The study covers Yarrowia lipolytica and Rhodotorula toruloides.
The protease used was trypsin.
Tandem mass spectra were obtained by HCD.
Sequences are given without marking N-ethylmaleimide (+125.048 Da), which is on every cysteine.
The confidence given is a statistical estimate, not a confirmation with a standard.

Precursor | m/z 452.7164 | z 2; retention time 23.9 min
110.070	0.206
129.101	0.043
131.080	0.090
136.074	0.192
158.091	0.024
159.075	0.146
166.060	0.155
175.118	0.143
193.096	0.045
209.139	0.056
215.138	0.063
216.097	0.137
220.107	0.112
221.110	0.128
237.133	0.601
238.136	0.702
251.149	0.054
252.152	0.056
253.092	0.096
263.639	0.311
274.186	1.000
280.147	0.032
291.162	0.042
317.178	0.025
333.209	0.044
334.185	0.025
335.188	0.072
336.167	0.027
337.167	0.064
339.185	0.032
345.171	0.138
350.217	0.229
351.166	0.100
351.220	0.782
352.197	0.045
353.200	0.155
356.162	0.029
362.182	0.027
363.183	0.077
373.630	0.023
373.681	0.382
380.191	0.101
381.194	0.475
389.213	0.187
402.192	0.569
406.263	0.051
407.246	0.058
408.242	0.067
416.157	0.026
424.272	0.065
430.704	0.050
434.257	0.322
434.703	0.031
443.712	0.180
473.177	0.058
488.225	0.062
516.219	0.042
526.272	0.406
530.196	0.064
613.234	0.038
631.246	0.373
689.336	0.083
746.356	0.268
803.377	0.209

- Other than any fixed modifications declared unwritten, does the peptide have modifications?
  No, none to report.

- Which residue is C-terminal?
  Arginine, i.e. R.

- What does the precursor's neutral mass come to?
  903.418 Da [(m/z − 1.00728) × 2].

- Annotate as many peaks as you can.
  imm(H) = 110.07 | a(2) = 131.08 | imm(Y) = 136.07 | y(1)-NH3 = 158.09 | b(2) = 159.08 | y(1) = 175.12 | b(3) = 216.10 | internal-HD = 253.09 | y(4)²⁺ = 263.64 | y(2) = 274.19 | y(5)-H2O²⁺ = 336.17 | y(5)²⁺ = 345.17 | y(6)²⁺ = 373.68 | y(3) = 389.21 | y(7)²⁺ = 402.19 | internal-YHD = 416.16 | p-H2O²⁺ = 443.71 | internal-GYHD = 473.18 | a(5) = 488.23 | b(5) = 516.22 | y(4) = 526.27 | b(6)-H2O = 613.23 | b(6) = 631.25 | y(5) = 689.34 | y(6) = 746.36 | y(7) = 803.38

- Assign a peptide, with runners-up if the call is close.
  TGGYHDVR, probability 0.99

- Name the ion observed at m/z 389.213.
  The ion y(3) accounts for m/z 389.213: the last 3 residues (DVR), charge 1+.

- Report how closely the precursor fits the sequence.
  The calculated m/z is 452.7172, so the error is -1.8 ppm.

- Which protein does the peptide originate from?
  Structural maintenance of chromosomes protein (Rt10032_c05g2358, A0A511KD98, Rhodotorula toruloides), residues 709 to 716 (not unique: other genes encoding it, 3).